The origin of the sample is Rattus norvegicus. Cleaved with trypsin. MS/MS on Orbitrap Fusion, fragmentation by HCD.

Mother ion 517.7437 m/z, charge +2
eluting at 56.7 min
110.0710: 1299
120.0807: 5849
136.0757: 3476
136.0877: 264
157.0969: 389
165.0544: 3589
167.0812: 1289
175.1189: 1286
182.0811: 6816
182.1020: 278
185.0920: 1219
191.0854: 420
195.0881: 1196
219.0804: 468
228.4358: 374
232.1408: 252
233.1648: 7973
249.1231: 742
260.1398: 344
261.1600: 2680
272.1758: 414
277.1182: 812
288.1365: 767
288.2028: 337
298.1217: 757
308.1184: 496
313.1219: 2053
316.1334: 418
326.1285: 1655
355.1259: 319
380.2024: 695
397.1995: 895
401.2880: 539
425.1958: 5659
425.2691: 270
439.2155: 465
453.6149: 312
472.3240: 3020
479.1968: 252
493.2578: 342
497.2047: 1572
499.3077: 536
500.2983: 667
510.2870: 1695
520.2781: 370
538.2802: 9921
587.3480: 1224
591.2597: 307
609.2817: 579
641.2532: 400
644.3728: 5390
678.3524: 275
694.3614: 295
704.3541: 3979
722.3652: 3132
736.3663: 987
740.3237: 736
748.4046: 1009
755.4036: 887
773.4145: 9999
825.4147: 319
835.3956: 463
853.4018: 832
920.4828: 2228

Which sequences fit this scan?
HGMVIPSMY
Probability: 0.99

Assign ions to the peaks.
m/z 110.0710: imm. H
m/z 136.0757: imm. Y
m/z 182.0811: y1
m/z 195.0881: b2
m/z 288.1365: internal-GMV
m/z 298.1217: internal-PSM-H2O
m/z 308.1184: b3-H2O
m/z 313.1219: y2
m/z 316.1334: internal-PSM
m/z 326.1285: b3
m/z 397.1995: a4
m/z 425.1958: b4
m/z 479.1968: y4-H2O
m/z 497.2047: y4
m/z 510.2870: a5
m/z 538.2802: b5
m/z 704.3541: b7-H2O
m/z 722.3652: b7
m/z 825.4147: a8
m/z 835.3956: b8-H2O
m/z 853.4018: b8

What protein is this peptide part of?
Periostin (Postn, A0A8I6AHK0), residues 183 to 191 (not unique: other genes encoding it, 1).

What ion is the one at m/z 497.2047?
The peak at m/z 497.2047 is y4: the last 4 residues (PSMY), charge 1+.

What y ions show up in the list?
y1, y2 and y4.

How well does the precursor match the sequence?
The expected m/z is 517.7435, making the error +0.3 ppm.